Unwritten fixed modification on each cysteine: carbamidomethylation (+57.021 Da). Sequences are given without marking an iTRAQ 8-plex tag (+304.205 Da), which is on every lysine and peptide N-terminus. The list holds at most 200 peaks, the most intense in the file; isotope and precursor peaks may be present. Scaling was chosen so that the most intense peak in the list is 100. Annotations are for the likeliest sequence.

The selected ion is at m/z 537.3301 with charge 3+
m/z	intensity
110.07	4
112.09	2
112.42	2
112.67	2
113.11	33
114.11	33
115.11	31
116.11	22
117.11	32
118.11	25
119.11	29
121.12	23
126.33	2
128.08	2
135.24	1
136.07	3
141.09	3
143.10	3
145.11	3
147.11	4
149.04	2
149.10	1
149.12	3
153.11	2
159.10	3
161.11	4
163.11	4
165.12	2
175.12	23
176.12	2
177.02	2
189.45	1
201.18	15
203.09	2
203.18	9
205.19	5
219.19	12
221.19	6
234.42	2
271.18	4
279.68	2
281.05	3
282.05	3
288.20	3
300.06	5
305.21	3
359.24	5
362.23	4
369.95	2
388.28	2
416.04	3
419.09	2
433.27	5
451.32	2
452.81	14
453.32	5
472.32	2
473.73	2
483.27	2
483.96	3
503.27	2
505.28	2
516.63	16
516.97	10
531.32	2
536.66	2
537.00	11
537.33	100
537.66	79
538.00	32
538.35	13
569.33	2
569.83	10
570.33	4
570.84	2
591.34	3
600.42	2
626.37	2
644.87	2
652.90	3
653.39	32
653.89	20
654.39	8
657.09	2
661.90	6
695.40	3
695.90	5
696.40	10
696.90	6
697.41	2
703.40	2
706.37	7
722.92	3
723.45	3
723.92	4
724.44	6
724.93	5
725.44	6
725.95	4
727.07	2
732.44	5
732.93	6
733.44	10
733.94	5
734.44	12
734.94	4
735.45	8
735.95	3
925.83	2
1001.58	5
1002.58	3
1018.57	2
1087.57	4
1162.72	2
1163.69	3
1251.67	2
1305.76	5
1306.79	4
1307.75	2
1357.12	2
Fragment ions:
* 537.33 = precursor^3
* 537.66 = precursor^3 M+1
* 114.11 = reporter ion
* 113.11 = reporter ion
* 653.39 = b8-NH3^2
* 117.11 = reporter ion
* 538.00 = precursor^3 M+2
* 115.11 = reporter ion
* 119.11 = reporter ion
* 118.11 = reporter ion
* 175.12 = y1
* 121.12 = reporter ion
* 116.11 = reporter ion
* 653.89 = b8-NH3^2 M+1
* 452.81 = y5^2
* 569.83 = b6^2
* 654.39 = b8-NH3^2 M+2
* 706.37 = b5
* 661.90 = b8^2
* 1305.76 = b8-NH3
* 453.32 = y5^2 M+1
* 433.27 = b2
* 359.24 = y3
* 362.23 = b1
* 570.33 = b6^2 M+1
* 271.18 = y2-NH3
* 305.21 = whole tag
* 288.20 = y2
* 591.34 = b4
* 652.90 = b8-H2O^2
* 626.37 = b7^2
* 472.32 = y4
* 112.09 = R-NH3 immonium
* 570.84 = b6^2 M+2
* 531.32 = precursor-H2O^3
* 176.12 = y1 M+1
Possible sequences:
1) GASADKIALR, probability 99%
Mods: only the fixed ones
Formula: C56[13C]14H124N20[15N]2O20
Calculated monoisotopic mass: 1608.9773 Da
Share of listed intensity explained: 64%
Cleavages seen: 8 of 9
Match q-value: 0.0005
Protein match: Protein fucoxanthin chlorophyll a/c protein (Lhcr3, B7FSP4)
Species: Phaeodactylum tricornutum
Neutral mass: 1608.968 Da
Stretches of unproven order: S3-A4

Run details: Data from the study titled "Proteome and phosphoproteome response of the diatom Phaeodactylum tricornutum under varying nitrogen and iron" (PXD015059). The biological source of the sample is Phaeodactylum tricornutum. The sample: material: cells. Proteolytic enzyme: trypsin. MS/MS acquired on LTQ Orbitrap Velos.